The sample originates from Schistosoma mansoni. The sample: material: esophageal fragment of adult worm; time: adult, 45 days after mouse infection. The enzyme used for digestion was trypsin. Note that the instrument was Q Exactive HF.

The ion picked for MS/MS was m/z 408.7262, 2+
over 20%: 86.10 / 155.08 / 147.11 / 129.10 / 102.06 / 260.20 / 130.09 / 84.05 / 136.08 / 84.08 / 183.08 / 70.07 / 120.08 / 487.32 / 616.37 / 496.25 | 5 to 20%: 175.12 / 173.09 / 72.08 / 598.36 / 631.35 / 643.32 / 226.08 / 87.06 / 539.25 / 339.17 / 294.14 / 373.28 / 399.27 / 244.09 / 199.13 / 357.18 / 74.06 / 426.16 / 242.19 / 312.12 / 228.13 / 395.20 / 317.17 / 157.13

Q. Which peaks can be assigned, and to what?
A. {"Imm-E-H2O": 84.05, "Imm-K-NH3": 84.08, "Imm-L/I": 86.10, "Imm-N": 87.06, "a1": 102.06, "y1-H2O": 129.10, "y1-NH3": 130.09, "y1": 147.11, "a2": 173.09, "b2-H2O": 183.08, "internal-EN-H2O": 226.08, "internal-NL": 228.13, "y2-H2O": 242.19, "internal-EN": 244.09, "y2": 260.20, "b3-H2O": 312.12, "internal-ENL-H2O": 339.17, "internal-ENL": 357.18, "y3": 373.28, "b4-H2O": 426.16, "y4": 487.32, "b5-H2O": 539.25, "y5-H2O": 598.36, "y5": 616.37}

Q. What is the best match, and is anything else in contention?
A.
#1 EAENLLK, 99%

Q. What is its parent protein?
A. Uncharacterized protein (A0A5K4EAW1), residues 303 to 309 (shared; other genes: 1).

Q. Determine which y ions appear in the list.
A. y1, y2, y3, y4 and y5.